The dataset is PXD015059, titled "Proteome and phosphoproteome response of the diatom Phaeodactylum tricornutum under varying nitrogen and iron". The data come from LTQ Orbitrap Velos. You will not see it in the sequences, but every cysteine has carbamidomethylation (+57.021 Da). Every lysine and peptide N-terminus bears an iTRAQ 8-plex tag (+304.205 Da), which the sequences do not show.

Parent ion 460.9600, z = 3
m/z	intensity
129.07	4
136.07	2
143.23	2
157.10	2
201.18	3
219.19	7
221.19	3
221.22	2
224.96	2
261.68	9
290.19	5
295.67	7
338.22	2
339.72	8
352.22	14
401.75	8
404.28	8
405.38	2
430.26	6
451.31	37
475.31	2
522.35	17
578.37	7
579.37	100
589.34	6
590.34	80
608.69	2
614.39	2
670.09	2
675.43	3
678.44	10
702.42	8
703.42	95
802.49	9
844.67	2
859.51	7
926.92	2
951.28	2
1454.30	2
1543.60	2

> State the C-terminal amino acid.
Lysine (K)

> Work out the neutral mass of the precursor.
With 1.00728 as the proton mass, (m/z − 1.00728) × 3 = 1379.858 Da.

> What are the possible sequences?
VADLVGAK
Match probability: 99%
Other contenders: none

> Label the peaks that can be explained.
y3: 579.37
b4: 703.42
b3: 590.34
y1: 451.31
y2: 522.35
y4: 678.44
y2^2+: 261.68
b5: 802.49
y4^2+: 339.72
b1: 404.28
b6: 859.51
y3^2+: 290.19
GA internal: 129.07
a4: 675.43
b2: 475.31
VG internal: 157.10